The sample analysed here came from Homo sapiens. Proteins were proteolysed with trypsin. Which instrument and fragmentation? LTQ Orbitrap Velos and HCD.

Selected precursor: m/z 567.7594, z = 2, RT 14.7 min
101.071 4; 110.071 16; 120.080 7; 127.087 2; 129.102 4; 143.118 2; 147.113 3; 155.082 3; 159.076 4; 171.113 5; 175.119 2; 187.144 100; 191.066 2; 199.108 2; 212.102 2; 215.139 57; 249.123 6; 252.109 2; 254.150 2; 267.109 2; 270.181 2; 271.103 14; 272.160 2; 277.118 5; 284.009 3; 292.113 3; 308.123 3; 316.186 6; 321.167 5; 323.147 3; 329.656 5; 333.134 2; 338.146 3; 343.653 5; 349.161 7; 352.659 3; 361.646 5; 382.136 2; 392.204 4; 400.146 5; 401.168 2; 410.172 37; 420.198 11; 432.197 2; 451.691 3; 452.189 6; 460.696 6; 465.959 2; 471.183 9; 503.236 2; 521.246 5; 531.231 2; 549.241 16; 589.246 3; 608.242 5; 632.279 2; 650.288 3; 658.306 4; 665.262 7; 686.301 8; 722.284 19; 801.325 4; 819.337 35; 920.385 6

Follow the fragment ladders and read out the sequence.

Since the precursor at m/z 567.7594 has charge 2+, its neutral mass is 1133.504 Da.

y ions read from the C-terminal end; the starting point is water plus a proton (19.018):
y2 271.103: +252.085 = a mass that would fit D + H
y3 400.146: +129.043 = E
y4 471.183: +71.037 = A
y5 608.242: +137.059 = H
y6 665.262: +57.020 = G
y7 722.284: +57.022 = G
y8 819.337: +97.053 = P
y9 920.385: +101.048 = T
Subtracting the last y ion from MH+: 214.13 = a mass that would fit L/I + T

Reading from the N-terminal end, the b series starts at a proton (1.007):
b2 215.139: +214.132 = a mass that would fit L/I + T
b3 316.186: +101.047 = T

That gives (214.132 Da)TPGGHAE(252.085 Da); these steps do not settle the rest.

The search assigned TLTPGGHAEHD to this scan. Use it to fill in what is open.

214.132: TL, 214.132 by calculation
252.085: HD, 252.086 by calculation
Calculated mass 1133.510 Da; observed 1133.504 Da.

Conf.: 0.99
Explained peaks:
  187.144 a2+
  215.139 b2+
  410.172 y8++
  819.337 y8+
  722.284 y7+
  110.071 imm(H)
  549.241 PGGHAE internal
  271.103 y2+
  420.198 PGGHA internal
  471.183 y4+
  349.161 PGGH internal
  665.262 y6+
  316.186 b3+
  920.385 y9+
  460.696 y9++
  171.113 TP-CO internal
  400.146 y3+
  608.242 y5+
  361.646 y7++
  801.325 y8-H2O+
  338.146 HAE internal
  451.691 y9-H2O++
  323.147 GGHA internal
  155.082 PG internal
  401.168 y8-H2O++
  382.136 y3-H2O+
  267.109 EH internal
  199.108 TP internal
  127.087 PG-CO internal
  212.102 PGG internal
  333.134 y6++
  252.109 GGH internal